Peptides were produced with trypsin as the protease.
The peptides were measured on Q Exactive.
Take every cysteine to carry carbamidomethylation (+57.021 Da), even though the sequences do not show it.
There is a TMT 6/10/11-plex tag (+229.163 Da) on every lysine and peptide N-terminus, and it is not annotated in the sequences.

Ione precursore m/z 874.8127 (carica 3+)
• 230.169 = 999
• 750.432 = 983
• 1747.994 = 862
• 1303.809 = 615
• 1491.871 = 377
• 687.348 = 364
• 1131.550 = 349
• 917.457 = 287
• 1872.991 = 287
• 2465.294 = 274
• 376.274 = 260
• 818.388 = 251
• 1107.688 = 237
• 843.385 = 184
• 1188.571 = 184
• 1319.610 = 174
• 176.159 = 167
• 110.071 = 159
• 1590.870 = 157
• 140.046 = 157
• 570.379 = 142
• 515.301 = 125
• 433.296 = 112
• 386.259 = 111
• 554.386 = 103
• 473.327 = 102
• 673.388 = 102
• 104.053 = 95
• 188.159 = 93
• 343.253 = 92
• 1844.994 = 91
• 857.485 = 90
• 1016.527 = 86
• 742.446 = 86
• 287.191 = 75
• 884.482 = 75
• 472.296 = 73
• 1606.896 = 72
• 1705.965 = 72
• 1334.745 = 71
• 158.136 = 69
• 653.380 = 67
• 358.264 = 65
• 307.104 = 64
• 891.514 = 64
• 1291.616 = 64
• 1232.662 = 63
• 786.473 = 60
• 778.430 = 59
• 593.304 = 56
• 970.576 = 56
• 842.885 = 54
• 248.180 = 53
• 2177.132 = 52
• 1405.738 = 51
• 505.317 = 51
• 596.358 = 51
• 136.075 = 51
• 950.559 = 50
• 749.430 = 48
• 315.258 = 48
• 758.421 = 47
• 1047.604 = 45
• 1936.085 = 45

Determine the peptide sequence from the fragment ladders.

The precursor at m/z 874.8127, charge 3+, has a neutral mass of 2621.416 Da.

y series, C-terminal end first, starting from the mass of water plus a proton (19.018):
y1 376.274: +357.256 = K(+229.16)
y2 433.296: +57.022 = G
y3 596.358: +163.062 = Y
y4 653.380: +57.022 = G
y5 750.432: +97.052 = P
y6 1107.688: +357.256 = K(+229.16)
y8 1303.809: +196.121 = possibly P + V
y10 1491.871: +188.062 = possibly G + M, or S + T
y11 1606.896: +115.025 = D
y12 1705.965: +99.069 = V
y14 1936.085: +230.120 = possibly M + V
Remainder from the last y ion to MH+: 686.34 = unidentified residues

b-ion ladder, read starting at the N-terminus, from a single proton (1.007):
b1 287.191: +286.184 = G with the terminal +229.16
b2 386.259: +99.068 = V
b3 515.301: +129.042 = E
b5 687.348: +172.047 = possibly D + G
b6 818.388: +131.040 = M
b7 917.457: +99.069 = V
b8 1016.527: +99.070 = V
b9 1131.550: +115.023 = D
b10 1188.571: +57.021 = G
b11 1319.610: +131.039 = M
b 1872.991: +553.381 = unidentified residues

From these steps alone: GVE[172.047]MVVDGM[196.121]KPGYGK.

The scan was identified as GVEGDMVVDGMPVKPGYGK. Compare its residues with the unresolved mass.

GD accounts for the 172.047 gap (calc. 172.048).
PV accounts for the 196.121 gap (calc. 196.121).
Peptide mass: 2621.417 Da (calculated).

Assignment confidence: firm
Ion assignments: 104.053 is imm. M; 136.075 is imm. Y; 230.169 is intact tag; 287.191 is b1; 358.264 is a2; 376.274 is y1; 386.259 is b2; 433.296 is y2; 515.301 is b3; 554.386 is int PVK; 596.358 is y3; 653.380 is y4; 687.348 is b5; 750.432 is y5; 818.388 is b6; 917.457 is b7; 1016.527 is b8; 1107.688 is y6; 1131.550 is b9; 1188.571 is b10; 1291.616 is a11; 1303.809 is y8; 1319.610 is b11; 1491.871 is y10; 1606.896 is y11; 1705.965 is y12; 1844.994 is a14; 1872.991 is b14; 1936.085 is y14